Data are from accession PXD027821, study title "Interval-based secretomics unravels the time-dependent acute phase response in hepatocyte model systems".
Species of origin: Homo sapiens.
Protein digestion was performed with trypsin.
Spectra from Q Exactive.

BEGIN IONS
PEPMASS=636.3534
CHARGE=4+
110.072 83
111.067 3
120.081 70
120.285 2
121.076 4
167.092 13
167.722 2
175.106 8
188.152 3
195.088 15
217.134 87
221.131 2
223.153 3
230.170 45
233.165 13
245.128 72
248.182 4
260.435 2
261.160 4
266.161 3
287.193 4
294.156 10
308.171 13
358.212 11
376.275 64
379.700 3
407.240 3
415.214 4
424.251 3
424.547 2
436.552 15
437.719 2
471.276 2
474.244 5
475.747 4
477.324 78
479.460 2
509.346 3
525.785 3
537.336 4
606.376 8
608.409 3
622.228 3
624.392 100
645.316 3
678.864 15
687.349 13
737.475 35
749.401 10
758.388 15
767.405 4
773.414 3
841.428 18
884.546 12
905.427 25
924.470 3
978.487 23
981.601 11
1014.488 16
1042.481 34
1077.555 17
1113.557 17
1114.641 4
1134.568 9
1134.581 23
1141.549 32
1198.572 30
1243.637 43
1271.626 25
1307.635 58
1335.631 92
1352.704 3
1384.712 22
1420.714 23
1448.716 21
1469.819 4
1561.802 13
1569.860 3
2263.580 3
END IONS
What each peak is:
376.275  y1
477.324  y2
624.392  y3
737.475  y4
884.546  y5
981.601  y6
287.193  b1
471.276  b3
687.349  b5
758.388  b6
905.427  b7
1042.481  b8
1141.549  b9
1198.572  b10
1335.631  b11
1448.716  b12
1561.802  b13
606.376  y3-18
841.428  b7-64
978.487  b8-64
1077.555  b9-64
1134.568  b10-64
1271.626  b11-64
1384.712  b12-64
1014.488  a8
1113.557  a9
1307.635  a11
1420.714  a12
167.092  int. GH-28
195.088  int. GH
217.134  int. PF-28
233.165  int. FI-28
245.128  int. PF
261.160  int. FI
294.156  int. HVG
308.171  int. GHL
358.212  int. IPF
407.240  int. VGHL
110.072  immonium H
120.081  immonium F
230.170  whole tag
Suggested sequence: [TMT6plex]-GPSSEAM[Oxidation]HVGHLIPFIFTK[TMT6plex]
P(correct): 0.99
Backbone bonds with an ion: 16 of 18 | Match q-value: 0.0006 | Source protein: Tryptophan--tRNA ligase, cytoplasmic (WARS1, P23381) | Residues: 163-181 | Taxon: Homo sapiens | Precursor neutral mass: 2541.384 Da | Residues whose order the peaks leave open: P2-S3, S4-E5